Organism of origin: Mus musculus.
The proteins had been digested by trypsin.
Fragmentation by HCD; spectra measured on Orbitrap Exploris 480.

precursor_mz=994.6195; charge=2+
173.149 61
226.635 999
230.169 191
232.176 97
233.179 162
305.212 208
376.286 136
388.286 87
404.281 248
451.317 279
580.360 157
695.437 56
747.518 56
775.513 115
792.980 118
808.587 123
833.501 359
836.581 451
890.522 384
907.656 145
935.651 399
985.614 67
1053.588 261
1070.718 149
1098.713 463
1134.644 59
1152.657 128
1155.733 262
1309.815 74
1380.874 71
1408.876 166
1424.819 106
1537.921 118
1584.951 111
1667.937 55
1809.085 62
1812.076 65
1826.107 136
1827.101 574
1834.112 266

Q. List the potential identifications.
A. [TMTpro]-VK[TMTpro]VYGPGVEK[TMTpro]
Reliability: 0.99

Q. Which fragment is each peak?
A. 305.212 is whole tag, 376.286 is a1+, 404.281 is b1+, 451.317 is y1+, 580.360 is y2+, 695.437 is int. K[TMTpro]VY, 792.980 is y9++, 808.587 is a2+, 833.501 is y5+, 836.581 is b2+, 890.522 is y6+, 907.656 is a3+, 935.651 is b3+, 985.614 is p-H2O++, 1053.588 is y7+, 1070.718 is a4+, 1098.713 is b4+, 1134.644 is y8-H2O+, 1152.657 is y8+, 1155.733 is b5+, 1309.815 is b7+, 1380.874 is a8+, 1408.876 is b8+, 1537.921 is b9+, 1584.951 is y9+

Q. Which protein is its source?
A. Filamin-C (Flnc, Q8VHX6), residues 768 to 777.

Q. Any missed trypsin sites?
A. The number of missed sites is 1: after K2.

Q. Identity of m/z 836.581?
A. The peak at m/z 836.581 comes from b2+, that is, the first 2 residues (VK), charge 1+.